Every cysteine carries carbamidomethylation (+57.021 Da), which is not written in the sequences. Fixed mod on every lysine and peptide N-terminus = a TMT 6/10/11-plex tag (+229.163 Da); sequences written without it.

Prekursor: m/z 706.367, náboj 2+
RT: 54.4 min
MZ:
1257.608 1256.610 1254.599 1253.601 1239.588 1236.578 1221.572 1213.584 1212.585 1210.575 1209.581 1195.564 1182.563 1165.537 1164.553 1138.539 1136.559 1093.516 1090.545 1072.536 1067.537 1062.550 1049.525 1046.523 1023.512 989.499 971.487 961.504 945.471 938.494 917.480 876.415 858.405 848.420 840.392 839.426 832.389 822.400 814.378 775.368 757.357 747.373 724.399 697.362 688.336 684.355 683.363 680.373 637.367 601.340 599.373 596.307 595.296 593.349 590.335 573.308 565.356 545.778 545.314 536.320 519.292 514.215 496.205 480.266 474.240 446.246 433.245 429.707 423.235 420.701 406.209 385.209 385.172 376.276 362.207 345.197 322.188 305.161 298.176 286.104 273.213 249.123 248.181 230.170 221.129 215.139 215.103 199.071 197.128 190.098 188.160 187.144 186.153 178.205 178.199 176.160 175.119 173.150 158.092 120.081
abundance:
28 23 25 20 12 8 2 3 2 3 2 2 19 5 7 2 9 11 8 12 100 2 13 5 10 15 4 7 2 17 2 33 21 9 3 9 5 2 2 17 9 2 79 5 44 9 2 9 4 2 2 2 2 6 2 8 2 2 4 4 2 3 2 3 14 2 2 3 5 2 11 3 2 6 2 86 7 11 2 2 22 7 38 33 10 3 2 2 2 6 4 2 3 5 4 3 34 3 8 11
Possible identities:
1. N[Deamidated]EVDSTLTFR, probability 99%
Mods: deamidation on N1
Molecular formula: C58[13C]4H99N14[15N]O22
Calculated mass: 1410.7194 Da
Matched intensity: 65%
Organism: Mus musculus
Neutral mass: 1410.719 Da
Fragment matches:
y9	1067.54
b1	345.20
y6	724.40
b4	688.34
y1	175.12
b6	876.42
tag ion	230.17
b6-H2O	858.41
b5	775.37
y8	938.49
b7	989.50
b2	474.24
y9-H2O	1049.53
b8-H2O	1072.54
y2-NH3	305.16
immonium F	120.08
y3-NH3	406.21
int TF-CO	221.13
y7	839.43
a6	848.42
b5-H2O	757.36
b3	573.31
b8	1090.55
y1-NH3	158.09
a7	961.50
y2	322.19
int TF	249.12
parent-H2O²⁺	697.36
y3	423.24
y4	536.32
b7-H2O	971.49
a3	545.31
y5	637.37
int TL	215.14
a8	1062.55
y4-NH3	519.29
y7-NH3	822.40
int TL-H2O	197.13
a2	446.25
a5	747.37
int LTF	362.21
int TL-CO	187.14
int VD	215.10

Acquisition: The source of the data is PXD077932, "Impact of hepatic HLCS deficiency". The sample was taken from Mus musculus. Recorded for this sample: run type: fraction series; material: liver; genotype: Hlcs floxed; time: 24 h fasted; tmt mix: eGFP-injected control and iCre-injected Hlcs liver knockout; fraction: 10. The sample was digested using trypsin. Fragmentation was carried out by HCD, with Orbitrap Fusion Lumos as the instrument.